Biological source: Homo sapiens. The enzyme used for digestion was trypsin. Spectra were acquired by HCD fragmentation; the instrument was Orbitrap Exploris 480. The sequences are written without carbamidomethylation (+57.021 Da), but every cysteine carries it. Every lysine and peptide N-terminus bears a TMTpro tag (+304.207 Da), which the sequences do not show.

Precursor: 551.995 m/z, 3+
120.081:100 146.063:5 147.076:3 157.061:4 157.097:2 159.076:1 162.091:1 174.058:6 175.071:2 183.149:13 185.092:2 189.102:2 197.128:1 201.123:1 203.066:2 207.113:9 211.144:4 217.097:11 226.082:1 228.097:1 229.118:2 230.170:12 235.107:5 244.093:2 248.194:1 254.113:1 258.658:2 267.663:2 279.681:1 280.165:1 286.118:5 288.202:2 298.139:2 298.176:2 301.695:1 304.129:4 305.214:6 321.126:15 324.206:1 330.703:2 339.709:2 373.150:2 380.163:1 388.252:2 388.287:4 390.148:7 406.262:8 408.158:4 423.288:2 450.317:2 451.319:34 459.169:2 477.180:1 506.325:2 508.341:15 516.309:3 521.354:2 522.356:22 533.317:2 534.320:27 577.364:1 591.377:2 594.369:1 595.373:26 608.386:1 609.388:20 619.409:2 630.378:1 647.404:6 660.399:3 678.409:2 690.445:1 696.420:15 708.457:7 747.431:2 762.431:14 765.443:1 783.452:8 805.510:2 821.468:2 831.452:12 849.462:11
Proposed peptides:
* TQIDSPLSGK, high
Elemental formula: C60[13C]14H126N14[15N]4O23; Share of listed intensity explained: 35%; From protein: Vascular cell adhesion protein 1 (VCAM1, P19320); Protein positions: 349-358; Observed mass: 1652.963 Da; Order not fixed by the main ion series: none
What each peak is: 280.165 (internal SPL-H2O), 298.176 (internal SPL), 305.214 (cleaved tag), 406.262 (b1+), 451.319 (y1+), 506.325 (a2+), 508.341 (y2+), 516.309 (b2-H2O+), 534.320 (b2+), 577.364 (y3-H2O+), 595.373 (y3+), 619.409 (a3+), 630.378 (b3-NH3+), 647.404 (b3+), 690.445 (y4-H2O+), 708.457 (y4+), 762.431 (b4+), 805.510 (y5+), 821.468 (a5+), 831.452 (b5-H2O+), 849.462 (b5+)